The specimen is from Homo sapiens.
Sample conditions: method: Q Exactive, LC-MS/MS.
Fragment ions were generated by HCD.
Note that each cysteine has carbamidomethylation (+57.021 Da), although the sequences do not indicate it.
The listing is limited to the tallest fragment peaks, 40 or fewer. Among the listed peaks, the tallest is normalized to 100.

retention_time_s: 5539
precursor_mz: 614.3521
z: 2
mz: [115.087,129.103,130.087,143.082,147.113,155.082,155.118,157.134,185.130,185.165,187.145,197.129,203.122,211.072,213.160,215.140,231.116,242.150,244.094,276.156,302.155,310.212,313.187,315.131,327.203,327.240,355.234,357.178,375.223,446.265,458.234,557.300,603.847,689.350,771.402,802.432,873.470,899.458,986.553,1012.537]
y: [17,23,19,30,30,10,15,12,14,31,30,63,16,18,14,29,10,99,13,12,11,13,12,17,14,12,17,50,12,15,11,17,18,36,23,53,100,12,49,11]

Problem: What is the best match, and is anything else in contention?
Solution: AAVIAINEAVEK
ID confidence: 99%
Runners-up: -

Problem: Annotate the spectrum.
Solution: a2+ at 115.087, y1-H2O+ at 129.103, y1-NH3+ at 130.087, b2+ at 143.082, y1+ at 147.113, int. IA-CO at 157.134, int. IA at 185.130, int. VI-CO at 185.165, int. VI at 213.160, b3+ at 242.150, int. NE at 244.094, y2+ at 276.156, int. NEA at 315.131, a4+ at 327.240, b4+ at 355.234, int. INE at 357.178, y3+ at 375.223, y4+ at 446.265, y5-H2O+ at 557.300, y6+ at 689.350, y7+ at 802.432, y8+ at 873.470, y9+ at 986.553